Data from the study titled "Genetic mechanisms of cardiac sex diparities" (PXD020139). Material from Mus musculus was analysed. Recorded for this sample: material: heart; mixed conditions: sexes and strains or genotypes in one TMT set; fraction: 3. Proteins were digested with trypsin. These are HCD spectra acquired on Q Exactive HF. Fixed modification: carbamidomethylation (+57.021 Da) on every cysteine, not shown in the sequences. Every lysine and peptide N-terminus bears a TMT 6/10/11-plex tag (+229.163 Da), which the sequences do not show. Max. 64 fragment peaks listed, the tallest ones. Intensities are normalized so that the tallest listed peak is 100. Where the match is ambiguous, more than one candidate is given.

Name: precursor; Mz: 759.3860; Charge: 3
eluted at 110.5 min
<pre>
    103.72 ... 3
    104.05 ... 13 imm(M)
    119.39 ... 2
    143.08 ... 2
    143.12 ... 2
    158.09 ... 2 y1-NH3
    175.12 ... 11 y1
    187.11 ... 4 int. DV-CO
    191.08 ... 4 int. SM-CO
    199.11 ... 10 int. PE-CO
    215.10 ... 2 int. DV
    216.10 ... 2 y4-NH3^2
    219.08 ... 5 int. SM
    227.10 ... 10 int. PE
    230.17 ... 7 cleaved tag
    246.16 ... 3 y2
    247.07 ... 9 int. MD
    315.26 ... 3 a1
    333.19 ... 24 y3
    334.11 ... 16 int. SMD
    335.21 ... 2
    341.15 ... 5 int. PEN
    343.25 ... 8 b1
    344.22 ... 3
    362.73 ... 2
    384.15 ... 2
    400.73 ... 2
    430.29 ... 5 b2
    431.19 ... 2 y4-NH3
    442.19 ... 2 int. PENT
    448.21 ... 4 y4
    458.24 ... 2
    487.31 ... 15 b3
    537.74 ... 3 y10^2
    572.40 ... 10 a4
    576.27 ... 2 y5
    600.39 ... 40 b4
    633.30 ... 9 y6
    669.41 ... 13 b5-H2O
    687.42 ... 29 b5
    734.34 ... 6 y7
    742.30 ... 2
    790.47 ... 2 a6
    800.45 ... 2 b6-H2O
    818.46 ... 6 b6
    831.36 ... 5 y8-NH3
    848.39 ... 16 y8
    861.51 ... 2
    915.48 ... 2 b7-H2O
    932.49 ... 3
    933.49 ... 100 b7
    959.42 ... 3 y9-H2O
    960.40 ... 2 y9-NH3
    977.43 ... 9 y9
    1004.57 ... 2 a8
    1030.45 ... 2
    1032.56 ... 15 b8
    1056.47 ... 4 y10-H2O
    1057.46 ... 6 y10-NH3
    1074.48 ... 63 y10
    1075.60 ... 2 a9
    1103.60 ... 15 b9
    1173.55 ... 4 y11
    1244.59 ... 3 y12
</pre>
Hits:
#1 LSGISMDVAVPENTGQDSAR (0.99)
Elemental formula: C91[13C]4H159N26[15N]O35S
Calculated mass: 2275.1317 Da
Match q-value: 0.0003
Protein's organism: Mus musculus
Measured neutral mass: 2275.136 Da